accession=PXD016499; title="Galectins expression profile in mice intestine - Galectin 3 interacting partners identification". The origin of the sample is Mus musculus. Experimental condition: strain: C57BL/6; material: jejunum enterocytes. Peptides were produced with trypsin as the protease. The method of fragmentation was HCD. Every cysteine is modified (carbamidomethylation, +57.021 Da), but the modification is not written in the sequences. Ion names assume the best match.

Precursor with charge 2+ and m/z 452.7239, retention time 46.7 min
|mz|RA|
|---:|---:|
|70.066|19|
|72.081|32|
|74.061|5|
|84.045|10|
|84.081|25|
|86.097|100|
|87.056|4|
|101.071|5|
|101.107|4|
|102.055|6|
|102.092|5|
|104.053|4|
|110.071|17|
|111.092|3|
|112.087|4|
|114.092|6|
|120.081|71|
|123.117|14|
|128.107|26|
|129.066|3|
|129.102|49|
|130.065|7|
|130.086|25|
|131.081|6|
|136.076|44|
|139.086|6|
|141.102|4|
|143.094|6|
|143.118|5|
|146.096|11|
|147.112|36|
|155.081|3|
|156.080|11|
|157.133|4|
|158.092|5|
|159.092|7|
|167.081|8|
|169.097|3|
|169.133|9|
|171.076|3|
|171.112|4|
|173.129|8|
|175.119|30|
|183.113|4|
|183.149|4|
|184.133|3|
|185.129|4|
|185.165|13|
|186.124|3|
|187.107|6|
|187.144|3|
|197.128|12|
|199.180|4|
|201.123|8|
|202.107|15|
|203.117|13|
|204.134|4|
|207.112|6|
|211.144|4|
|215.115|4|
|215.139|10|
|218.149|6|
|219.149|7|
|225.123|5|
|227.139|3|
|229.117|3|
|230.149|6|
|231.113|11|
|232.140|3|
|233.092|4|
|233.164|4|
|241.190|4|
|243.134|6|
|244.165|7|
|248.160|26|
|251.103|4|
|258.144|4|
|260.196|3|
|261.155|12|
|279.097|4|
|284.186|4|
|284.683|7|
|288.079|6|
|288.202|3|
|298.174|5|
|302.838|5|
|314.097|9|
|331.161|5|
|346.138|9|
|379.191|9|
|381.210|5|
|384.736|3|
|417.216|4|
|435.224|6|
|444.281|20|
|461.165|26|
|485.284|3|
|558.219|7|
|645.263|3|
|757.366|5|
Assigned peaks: -
Shortlist: no confident match
Neutral mass: 903.433 Da